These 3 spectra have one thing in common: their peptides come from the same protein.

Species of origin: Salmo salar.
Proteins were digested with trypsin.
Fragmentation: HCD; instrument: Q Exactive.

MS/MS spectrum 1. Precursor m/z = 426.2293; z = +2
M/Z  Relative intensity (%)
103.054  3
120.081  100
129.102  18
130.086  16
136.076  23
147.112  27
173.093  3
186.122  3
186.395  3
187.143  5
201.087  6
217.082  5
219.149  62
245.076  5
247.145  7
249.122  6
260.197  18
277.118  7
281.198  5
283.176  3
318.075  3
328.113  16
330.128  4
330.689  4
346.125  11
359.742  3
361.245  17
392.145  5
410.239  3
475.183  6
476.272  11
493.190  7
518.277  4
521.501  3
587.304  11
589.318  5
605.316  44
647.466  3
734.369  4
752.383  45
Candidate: VFEDTLK
Posterior probability: 99%
Fragment matches:
m/z 120.081: imm(F)
m/z 219.149: a2
m/z 752.383: y6
m/z 605.316: y5
m/z 147.112: y1
m/z 129.102: y1-H2O
m/z 260.197: y2
m/z 361.245: y3
m/z 328.113: internal EDT-H2O
m/z 130.086: y1-NH3
m/z 587.304: y5-H2O
m/z 476.272: y4
m/z 346.125: internal EDT
m/z 277.118: internal FE
m/z 247.145: b2
m/z 493.190: internal FEDT
m/z 249.122: internal FE-CO
m/z 217.082: internal DT
m/z 392.145: internal FED
m/z 245.076: internal ED
m/z 734.369: y6-H2O

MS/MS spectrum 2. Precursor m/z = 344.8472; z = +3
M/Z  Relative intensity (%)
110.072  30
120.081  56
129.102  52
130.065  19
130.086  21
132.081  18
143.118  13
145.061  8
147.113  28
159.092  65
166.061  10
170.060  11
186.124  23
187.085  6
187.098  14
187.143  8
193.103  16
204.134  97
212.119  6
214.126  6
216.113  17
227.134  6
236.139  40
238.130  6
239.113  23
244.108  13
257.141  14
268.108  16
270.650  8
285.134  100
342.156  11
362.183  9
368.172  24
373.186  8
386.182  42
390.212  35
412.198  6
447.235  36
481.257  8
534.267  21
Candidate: FHTLSGWGK
Posterior probability: 99%
Fragment matches:
m/z 285.134: b2
m/z 204.134: y2
m/z 159.092: imm(W)
m/z 120.081: imm(F)
m/z 129.102: y1-H2O
m/z 386.182: b3
m/z 447.235: y4
m/z 390.212: y3
m/z 110.072: imm(H)
m/z 147.113: y1
m/z 368.172: b3-H2O
m/z 239.113: internal HT
m/z 186.124: y2-H2O
m/z 130.086: y1-NH3
m/z 534.267: y5
m/z 216.113: internal GW-CO
m/z 187.098: y3-NH3++
m/z 257.141: a2
m/z 244.108: internal GW
m/z 373.186: y3-NH3
m/z 481.257: b4-H2O
m/z 145.061: internal SG

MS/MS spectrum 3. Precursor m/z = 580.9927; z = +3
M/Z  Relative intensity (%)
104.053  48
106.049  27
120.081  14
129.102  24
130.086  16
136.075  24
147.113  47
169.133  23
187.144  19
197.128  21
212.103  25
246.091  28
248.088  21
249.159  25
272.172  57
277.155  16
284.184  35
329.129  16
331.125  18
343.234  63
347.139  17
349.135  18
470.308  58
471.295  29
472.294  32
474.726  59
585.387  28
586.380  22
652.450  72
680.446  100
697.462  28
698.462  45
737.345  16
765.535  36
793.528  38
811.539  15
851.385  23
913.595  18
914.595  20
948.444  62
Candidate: RLTVPILPNSEC(cam)TLK
Posterior probability: 99%
Fragment matches:
m/z 680.446: b6
m/z 652.450: a6
m/z 343.234: y3-H2O
m/z 948.444: y8
m/z 474.726: y8++
m/z 470.308: b4
m/z 147.113: y1
m/z 793.528: b7
m/z 765.535: a7
m/z 284.184: b5++
m/z 129.102: y1-H2O
m/z 851.385: y7
m/z 331.125: internal NSE
m/z 130.086: y1-NH3
m/z 737.345: y6

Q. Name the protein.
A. Coagulation factor VIIi (f7i, A0ABM3D8P3).

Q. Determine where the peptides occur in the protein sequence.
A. VFEDTLK (121-127), FHTLSGWGK (312-320), RLTVPILPNSECTLK (343-357).

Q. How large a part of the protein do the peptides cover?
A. Out of 480 residues, 31; that is 6%.